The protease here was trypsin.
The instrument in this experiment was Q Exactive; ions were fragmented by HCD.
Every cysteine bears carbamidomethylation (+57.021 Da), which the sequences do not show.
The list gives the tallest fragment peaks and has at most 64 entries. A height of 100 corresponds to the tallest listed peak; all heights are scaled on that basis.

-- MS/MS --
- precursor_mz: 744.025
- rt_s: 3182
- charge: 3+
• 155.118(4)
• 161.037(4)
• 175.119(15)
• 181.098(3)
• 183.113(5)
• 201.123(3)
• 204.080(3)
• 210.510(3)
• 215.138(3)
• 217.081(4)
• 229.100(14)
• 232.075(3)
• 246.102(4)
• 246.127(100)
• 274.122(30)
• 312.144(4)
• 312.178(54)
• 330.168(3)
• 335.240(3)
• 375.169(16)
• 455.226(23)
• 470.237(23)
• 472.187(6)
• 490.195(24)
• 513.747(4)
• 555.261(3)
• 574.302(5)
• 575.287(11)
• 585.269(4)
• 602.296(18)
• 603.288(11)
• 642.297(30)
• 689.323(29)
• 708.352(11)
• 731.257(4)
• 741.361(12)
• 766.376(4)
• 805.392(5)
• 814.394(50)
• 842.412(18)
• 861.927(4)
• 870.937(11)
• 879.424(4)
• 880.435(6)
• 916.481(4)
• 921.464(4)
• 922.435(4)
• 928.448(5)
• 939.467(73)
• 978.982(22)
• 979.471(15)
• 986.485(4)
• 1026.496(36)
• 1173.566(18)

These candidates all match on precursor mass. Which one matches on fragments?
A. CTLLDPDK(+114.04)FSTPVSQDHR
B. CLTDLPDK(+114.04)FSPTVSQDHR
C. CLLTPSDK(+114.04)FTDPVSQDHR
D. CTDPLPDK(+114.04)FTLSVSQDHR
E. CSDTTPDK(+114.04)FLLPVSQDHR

Option B: CLTDLPDK(+114.04)FSPTVSQDHR.

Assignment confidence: near certain, 99%
Peak annotations: y1 (175.119) | TV-H2O internal (183.113) | TV internal (201.123) | LT internal (215.138) | TD internal (217.081) | a2 (246.127) | b2 (274.122) | y2 (312.178) | LTD internal (330.168) | b3 (375.169) | PDK(+114.04) internal (455.226) | y8++ (470.237) | b4-H2O (472.187) | b4 (490.195) | y9++ (513.747) | y4 (555.261) | K(+114.04)FSP internal (574.302) | a5 (575.287) | b5-H2O (585.269) | PDK(+114.04)F internal (602.296) | b5 (603.288) | y5 (642.297) | PDK(+114.04)FS internal (689.323) | y11++ (708.352) | y6 (741.361) | y13-H2O++ (805.392) | y13++ (814.394) | y7 (842.412) | y14-H2O++ (861.927) | y14++ (870.937) | y8-H2O (921.464) | y8-NH3 (922.435) | y15++ (928.448) | y8 (939.467) | y16++ (978.982) | y9 (1026.496) | y10 (1173.566)